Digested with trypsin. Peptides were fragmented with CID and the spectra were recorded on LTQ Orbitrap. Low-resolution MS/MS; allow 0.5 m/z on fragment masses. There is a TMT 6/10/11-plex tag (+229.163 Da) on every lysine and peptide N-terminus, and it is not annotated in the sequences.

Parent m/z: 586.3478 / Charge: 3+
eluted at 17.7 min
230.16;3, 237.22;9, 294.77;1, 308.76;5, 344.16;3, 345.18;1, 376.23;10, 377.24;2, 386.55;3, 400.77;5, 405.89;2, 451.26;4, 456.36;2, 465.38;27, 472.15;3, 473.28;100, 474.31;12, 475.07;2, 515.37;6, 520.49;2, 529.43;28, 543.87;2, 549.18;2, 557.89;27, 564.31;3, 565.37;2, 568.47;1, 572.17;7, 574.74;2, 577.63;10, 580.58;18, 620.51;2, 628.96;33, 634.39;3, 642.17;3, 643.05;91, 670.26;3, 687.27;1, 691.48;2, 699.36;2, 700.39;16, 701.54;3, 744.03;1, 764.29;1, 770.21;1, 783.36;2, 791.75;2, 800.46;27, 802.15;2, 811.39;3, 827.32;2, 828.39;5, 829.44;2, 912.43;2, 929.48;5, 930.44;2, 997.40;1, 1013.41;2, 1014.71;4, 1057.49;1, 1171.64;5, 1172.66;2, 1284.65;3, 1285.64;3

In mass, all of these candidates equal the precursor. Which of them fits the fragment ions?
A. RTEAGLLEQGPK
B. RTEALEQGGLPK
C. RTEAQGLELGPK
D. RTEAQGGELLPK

(B)
Matches among the b and y ions: 13 for A, 20 for B, 12 for C and 17 for D.

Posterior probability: 99%
Fragment annotation: y1 376.23; y2 473.28; y2 2+ 237.22; y5 700.39; y6 828.39; b3 2+ 308.76; b4 2+ 344.16; b5 800.46; b5 2+ 400.77; b6 929.48; b6 2+ 465.38; b7 2+ 529.43; b8 2+ 557.89; b9 1171.64; b10 1284.65; b10 2+ 643.05; b11 2+ 691.48; y6-NH3 811.39; b4-NH3 670.26; b5-NH3 783.36; b9-H2O 2+ or b9-NH3 2+ 577.63; p-H2O 3+ 580.58; y1 iso1 377.24; y2 iso1 474.31; y5 iso1 701.54; y6 iso1 829.44; b6 iso1 930.44; b9 iso1 1172.66; b10 iso1 1285.64